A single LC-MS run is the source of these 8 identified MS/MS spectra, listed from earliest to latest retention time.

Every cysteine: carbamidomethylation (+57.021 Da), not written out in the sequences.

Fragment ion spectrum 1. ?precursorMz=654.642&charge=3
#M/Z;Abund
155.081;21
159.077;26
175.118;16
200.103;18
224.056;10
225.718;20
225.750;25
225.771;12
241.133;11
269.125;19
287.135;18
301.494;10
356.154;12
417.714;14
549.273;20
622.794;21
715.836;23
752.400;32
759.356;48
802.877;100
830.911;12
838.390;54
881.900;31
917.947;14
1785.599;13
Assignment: GAASASSSVSHGEERPYGGR
Assignment confidence: high
Fragment matches: 159.077 internal AS | 175.118 y1 | 200.103 b3 | 269.125 b4-H2O | 287.135 b4 | 417.714 y7(2+) | 549.273 y5 | 622.794 y11(2+) | 715.836 y13(2+) | 759.356 y14(2+) | 802.877 y15(2+) | 838.390 y16(2+) | 881.900 y17(2+)

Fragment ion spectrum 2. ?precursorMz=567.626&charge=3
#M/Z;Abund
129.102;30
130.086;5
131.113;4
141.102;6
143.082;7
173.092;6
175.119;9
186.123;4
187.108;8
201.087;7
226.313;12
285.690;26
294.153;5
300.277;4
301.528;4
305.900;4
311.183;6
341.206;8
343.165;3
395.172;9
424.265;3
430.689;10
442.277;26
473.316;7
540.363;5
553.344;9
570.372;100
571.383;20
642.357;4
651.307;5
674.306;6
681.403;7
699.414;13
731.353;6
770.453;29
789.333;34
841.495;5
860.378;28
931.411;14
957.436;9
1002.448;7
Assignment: KANSDSADAAAEPGRLK
Assignment confidence: high
Fragment matches: 129.102 y1-H2O | 130.086 y1-NH3 | 143.082 internal AA | 173.092 internal AE-CO | 201.087 internal AE | 285.690 y5(2+) | 311.183 internal PGR | 341.206 y6-H2O(2+) | 395.172 b8(2+) | 424.265 internal PGRL | 430.689 b9(2+) | 473.316 y4 | 553.344 y5-NH3 | 570.372 y5 | 674.306 b7 | 681.403 y6-H2O | 699.414 y6 | 770.453 y7 | 789.333 b8 | 841.495 y8 | 860.378 b9 | 931.411 b10 | 1002.448 b11

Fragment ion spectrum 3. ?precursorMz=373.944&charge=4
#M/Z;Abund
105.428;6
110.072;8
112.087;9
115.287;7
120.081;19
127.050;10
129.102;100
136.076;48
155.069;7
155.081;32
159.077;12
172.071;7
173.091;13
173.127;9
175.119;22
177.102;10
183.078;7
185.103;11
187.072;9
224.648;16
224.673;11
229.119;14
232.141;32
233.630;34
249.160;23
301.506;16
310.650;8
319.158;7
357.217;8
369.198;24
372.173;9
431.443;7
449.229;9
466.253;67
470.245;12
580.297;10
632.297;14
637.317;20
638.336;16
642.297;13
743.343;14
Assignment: EAVKLDAEGNPHGR
Assignment confidence: high
Fragment matches: 110.072 Imm-H | 112.087 Imm-R-NH3 | 173.091 a2 | 175.119 y1 | 183.078 b2-H2O | 185.103 y3(2+) | 232.141 y2 | 233.630 y4(2+) | 310.650 y6-NH3(2+) | 319.158 y6(2+) | 369.198 y3 | 449.229 y4-NH3 | 466.253 y4 | 580.297 y5 | 637.317 y6

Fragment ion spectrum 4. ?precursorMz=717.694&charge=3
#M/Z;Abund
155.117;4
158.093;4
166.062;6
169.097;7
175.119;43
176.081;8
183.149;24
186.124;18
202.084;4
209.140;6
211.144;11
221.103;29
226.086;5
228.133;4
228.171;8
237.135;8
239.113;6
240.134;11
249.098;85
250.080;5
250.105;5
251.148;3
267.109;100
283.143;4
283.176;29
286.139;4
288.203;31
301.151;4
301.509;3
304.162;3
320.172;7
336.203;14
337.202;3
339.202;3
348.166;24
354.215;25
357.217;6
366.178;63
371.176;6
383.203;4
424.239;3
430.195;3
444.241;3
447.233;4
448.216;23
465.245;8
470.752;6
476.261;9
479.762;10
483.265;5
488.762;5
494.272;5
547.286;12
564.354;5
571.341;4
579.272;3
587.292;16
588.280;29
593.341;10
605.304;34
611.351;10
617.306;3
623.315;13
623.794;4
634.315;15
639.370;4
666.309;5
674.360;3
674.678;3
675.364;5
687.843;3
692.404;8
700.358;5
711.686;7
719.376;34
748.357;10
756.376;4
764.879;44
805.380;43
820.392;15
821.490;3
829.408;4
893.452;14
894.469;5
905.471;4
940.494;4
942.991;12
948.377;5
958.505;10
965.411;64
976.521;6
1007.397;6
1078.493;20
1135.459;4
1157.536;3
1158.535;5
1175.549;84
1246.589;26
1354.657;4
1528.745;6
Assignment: EHVKEPGKAPLCGNSVGTDR
Assignment confidence: very high
Fragment matches: 158.093 y1-NH3 | 169.097 internal AP | 175.119 y1 | 183.149 internal PL-CO | 186.124 internal GK | 202.084 internal NS | 209.140 internal HV-CO | 211.144 internal PL | 228.171 internal VK | 237.135 internal HV | 239.113 a2 | 249.098 b2-H2O | 267.109 b2 | 283.176 internal PGK | 301.151 internal NSV | 348.166 b3-H2O | 354.215 internal PGKA | 366.178 b3 | 371.176 internal PLC | 444.241 b8-H2O(2+) | 448.216 y4 | 476.261 b4-H2O | 479.762 b9-H2O(2+) | 488.762 b9(2+) | 494.272 b4 | 547.286 y5 | 564.354 internal PGKAPL | 579.272 y11-H2O(2+) | 588.280 y11(2+) | 605.304 b5-H2O | 623.315 b5 | 623.794 y12(2+) | 634.315 y6 | 674.678 y19(3+) | 687.843 y13(2+) | 711.686 prec-H2O(3+) | 748.357 y7 | 756.376 y15-NH3(2+) | 764.879 y15(2+) | 805.380 y8 | 820.392 y16-H2O(2+) | 829.408 y16(2+) | 893.452 y17(2+) | 942.991 y18(2+) | 948.377 y9-NH3 | 958.505 b9-H2O | 965.411 y9 | 976.521 b9 | 1078.493 y10 | 1157.536 y11-H2O | 1175.549 y11 | 1246.589 y12 | 1528.745 y15

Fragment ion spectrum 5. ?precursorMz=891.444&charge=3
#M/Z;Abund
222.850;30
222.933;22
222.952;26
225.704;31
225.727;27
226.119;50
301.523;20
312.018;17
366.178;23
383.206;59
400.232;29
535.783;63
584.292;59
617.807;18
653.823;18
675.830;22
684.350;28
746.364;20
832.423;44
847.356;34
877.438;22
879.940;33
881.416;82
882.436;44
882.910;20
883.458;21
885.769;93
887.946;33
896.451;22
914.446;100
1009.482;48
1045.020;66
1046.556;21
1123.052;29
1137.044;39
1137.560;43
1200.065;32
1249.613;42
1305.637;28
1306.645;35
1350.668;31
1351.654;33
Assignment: GAQGGGRPAEQPQAPAERPAQSMPQR
Assignment confidence: high
Fragment matches: 226.119 internal QP | 383.206 y3-NH3 | 400.232 y3 | 535.783 y9(2+) | 584.292 b7 | 617.807 b13(2+) | 675.830 y12-NH3(2+) | 684.350 y12(2+) | 746.364 y6 | 832.423 y15(2+) | 879.940 b18(2+) | 881.416 b10 | 885.769 prec-NH3(3+) | 887.946 y16-NH3(2+) | 896.451 y16(2+) | 914.446 y8 | 1009.482 b11 | 1045.020 y19(2+) | 1137.044 b23(2+) | 1249.613 b25(2+) | 1305.637 b14 | 1306.645 b14 M+1 | 1350.668 y12-NH3

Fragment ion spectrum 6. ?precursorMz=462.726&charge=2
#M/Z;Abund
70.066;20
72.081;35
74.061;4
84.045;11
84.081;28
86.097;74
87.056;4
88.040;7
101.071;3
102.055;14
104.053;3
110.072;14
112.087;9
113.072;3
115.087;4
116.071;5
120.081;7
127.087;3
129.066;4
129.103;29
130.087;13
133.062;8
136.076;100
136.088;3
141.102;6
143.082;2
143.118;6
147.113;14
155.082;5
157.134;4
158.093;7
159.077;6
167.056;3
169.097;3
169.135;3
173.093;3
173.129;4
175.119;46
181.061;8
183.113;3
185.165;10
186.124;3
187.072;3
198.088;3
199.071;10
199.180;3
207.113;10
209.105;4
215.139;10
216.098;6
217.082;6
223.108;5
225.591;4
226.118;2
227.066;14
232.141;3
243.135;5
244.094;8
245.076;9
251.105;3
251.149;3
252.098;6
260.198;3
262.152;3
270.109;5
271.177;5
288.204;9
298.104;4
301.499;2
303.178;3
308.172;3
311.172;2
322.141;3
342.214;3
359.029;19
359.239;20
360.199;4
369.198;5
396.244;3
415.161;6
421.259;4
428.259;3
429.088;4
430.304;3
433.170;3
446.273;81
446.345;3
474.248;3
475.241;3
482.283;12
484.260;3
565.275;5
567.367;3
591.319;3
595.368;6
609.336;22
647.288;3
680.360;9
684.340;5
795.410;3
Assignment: EDAYSALR
Assignment confidence: very high
Fragment matches: 84.045 Imm-E-H2O | 86.097 Imm-L/I | 88.040 Imm-D | 102.055 a1 | 112.087 Imm-R-NH3 | 136.076 Imm-Y | 158.093 y1-NH3 | 159.077 internal SA | 175.119 y1 | 187.072 internal DA | 217.082 a2 | 223.108 internal YS-CO | 227.066 b2-H2O | 245.076 b2 | 251.105 internal YS | 271.177 y2-NH3 | 288.204 y2 | 298.104 b3-H2O | 322.141 internal AYS | 342.214 y3-NH3 | 359.239 y3 | 428.259 y4-H2O | 446.273 y4 | 591.319 y5-H2O | 609.336 y5 | 680.360 y6 | 795.410 y7

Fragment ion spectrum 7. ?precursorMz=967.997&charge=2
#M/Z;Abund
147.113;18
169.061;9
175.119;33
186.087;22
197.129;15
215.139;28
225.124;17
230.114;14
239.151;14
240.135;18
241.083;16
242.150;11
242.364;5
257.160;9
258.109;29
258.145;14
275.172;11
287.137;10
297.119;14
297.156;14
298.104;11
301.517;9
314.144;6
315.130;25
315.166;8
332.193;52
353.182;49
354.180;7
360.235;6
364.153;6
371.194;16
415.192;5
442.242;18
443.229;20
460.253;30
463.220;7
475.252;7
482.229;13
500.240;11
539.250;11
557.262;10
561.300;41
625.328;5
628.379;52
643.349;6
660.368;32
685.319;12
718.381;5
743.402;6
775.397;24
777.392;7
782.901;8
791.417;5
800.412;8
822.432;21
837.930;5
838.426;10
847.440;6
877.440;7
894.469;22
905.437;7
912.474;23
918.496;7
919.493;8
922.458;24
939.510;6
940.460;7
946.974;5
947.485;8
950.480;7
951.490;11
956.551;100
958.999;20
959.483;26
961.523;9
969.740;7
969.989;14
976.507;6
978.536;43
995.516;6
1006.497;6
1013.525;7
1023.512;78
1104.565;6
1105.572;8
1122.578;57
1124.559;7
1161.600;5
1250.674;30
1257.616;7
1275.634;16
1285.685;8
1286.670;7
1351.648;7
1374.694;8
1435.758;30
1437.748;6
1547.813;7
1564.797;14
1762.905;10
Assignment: ELQEGQKVTFDVTQGQK
Assignment confidence: very high
Fragment matches: 147.113 y1 | 186.087 internal GQ | 215.139 a2 | 225.124 b2-H2O | 230.114 internal TQ | 242.150 internal LQ | 257.160 y2-H2O | 258.109 internal QE | 258.145 y2-NH3 | 275.172 y2 | 287.137 internal TQG | 297.119 internal QEG-H2O | 314.144 internal QGQ | 315.130 internal QEG | 315.166 y3-NH3 | 332.193 y3 | 353.182 b3-H2O | 364.153 internal TFD | 371.194 b3 | 415.192 internal TQGQ | 442.242 y4-H2O | 443.229 y4-NH3 | 460.253 y4 | 463.220 internal VTFD | 482.229 b4-H2O | 500.240 b4 | 539.250 b5-H2O | 557.262 b5 | 561.300 y5 | 643.349 y6-NH3 | 660.368 y6 | 685.319 b6 | 718.381 y13(2+) | 775.397 y7 | 782.901 y14(2+) | 837.930 y15-H2O(2+) | 838.426 y15-NH3(2+) | 894.469 b8-H2O | 905.437 y8-NH3 | 912.474 b8 | 922.458 y8 | 958.999 prec-H2O(2+) | 959.483 prec-NH3(2+) | 995.516 b9-H2O | 1013.525 b9 | 1023.512 y9 | 1104.565 y10-H2O | 1122.578 y10 | 1250.674 y11 | 1257.616 b11-H2O | 1275.634 b11 | 1374.694 b12 | 1435.758 y13 | 1564.797 y14

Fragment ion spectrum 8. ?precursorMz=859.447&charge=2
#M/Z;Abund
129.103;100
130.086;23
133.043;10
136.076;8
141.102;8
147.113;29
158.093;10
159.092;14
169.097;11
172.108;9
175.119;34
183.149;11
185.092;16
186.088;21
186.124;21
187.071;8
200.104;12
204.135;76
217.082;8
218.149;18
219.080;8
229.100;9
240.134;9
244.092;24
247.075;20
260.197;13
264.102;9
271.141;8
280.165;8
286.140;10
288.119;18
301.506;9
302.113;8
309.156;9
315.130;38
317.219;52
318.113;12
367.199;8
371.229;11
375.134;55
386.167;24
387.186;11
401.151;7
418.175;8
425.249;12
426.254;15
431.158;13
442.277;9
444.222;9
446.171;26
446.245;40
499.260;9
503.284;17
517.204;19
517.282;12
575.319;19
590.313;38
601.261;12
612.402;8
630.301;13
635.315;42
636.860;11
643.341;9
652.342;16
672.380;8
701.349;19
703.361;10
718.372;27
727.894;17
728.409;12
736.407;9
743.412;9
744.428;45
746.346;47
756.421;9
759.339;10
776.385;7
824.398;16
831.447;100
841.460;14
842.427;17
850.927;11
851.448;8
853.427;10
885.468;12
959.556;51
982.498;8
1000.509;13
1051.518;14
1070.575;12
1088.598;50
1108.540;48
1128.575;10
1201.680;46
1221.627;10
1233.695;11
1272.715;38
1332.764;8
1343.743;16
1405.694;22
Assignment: MDQAALEKLQSGELGK
Assignment confidence: very high
Fragment matches: 129.103 y1-H2O | 130.086 y1-NH3 | 147.113 y1 | 172.108 internal QA-CO | 186.124 y2-H2O | 187.071 internal GE | 200.104 internal QA | 204.135 y2 | 219.080 a2 | 244.092 internal DQ | 247.075 b2 | 271.141 internal QAA | 315.130 internal DQA | 317.219 y3 | 371.229 internal LEK | 375.134 b3 | 386.167 internal DQAA | 387.186 internal SGEL | 418.175 a4 | 444.222 b8(2+) | 446.171 b4 | 503.284 y5 | 517.204 b5 | 590.313 y6 | 630.301 b6 | 636.860 y12(2+) | 672.380 y13(2+) | 701.349 b13(2+) | 718.372 y7 | 727.894 y14-NH3(2+) | 736.407 y14(2+) | 759.339 b7 | 831.447 y8 | 850.927 prec-NH3(2+) | 959.556 y9 | 982.498 b9-H2O | 1000.509 b9 | 1070.575 y10-H2O | 1088.598 y10 | 1128.575 b10 | 1201.680 y11 | 1272.715 y12 | 1343.743 y13

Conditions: organism=Streptomyces peucetius subsp. caesius. The digestion used trypsin. Which instrument and fragmentation? Q Exactive HF and HCD.